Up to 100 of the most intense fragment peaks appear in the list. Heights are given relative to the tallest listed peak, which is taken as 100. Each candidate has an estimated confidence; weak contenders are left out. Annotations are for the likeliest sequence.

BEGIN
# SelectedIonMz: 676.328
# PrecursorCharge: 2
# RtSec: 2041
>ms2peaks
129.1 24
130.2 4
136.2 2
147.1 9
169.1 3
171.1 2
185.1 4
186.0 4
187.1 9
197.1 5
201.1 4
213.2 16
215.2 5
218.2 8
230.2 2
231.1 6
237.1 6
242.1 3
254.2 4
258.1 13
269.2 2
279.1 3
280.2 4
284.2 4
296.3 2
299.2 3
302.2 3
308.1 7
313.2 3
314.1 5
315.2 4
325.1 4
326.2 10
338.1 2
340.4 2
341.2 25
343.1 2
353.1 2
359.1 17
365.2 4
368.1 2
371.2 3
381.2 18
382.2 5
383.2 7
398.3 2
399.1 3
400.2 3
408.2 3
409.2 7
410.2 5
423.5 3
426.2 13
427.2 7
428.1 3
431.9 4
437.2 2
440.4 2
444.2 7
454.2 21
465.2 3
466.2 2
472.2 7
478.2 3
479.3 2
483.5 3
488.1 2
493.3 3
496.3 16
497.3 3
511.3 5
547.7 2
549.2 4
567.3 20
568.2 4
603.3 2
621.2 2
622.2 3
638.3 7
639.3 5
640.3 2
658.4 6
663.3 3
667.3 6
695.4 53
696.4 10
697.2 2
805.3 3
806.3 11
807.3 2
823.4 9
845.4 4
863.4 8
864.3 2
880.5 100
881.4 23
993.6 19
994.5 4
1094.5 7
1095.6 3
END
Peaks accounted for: y1 = 147.1; y2 = 218.2; y3 = 381.2; y4 = 496.3; y5 = 567.3; y6 = 638.3; y7 = 695.4; y8 = 823.4; y9 = 880.5; y10 = 993.6; y11 = 1094.5; b2 = 129.1; b3 = 258.1; b4 = 359.1; b5 = 472.2; y2-NH3 = 201.1; y8-NH3 = 806.3; y9-NH3 = 863.4; b4-H2O = 341.2; b5-H2O = 454.2; b6-H2O = 511.3; a3 = 230.2; a5 = 444.2; imm(Y) = 136.2; y3+i = 382.2; y5+i = 568.2; y8-NH3+i = 807.3; y9-NH3+i = 864.3; y9+i = 881.4; y10+i = 994.5; y11+i = 1095.6
Possible identities:
1) GAETLGQGAADYAK: 99%
Modifications: none
Monoisotopic mass: 1350.6416 Da
Intensity explained: 62%
Bond coverage: 12 of 13
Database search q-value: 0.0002
Order not fixed by the main ion series: G1-A2

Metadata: Organisms in this study: Rhizobium sp. Leaf68 and Sphingomonas sp. Leaf257. Enzyme: trypsin. MS instrument: Orbitrap Fusion | fragmentation: HCD. Fragments were measured at unit resolution, so match them within 0.5 m/z.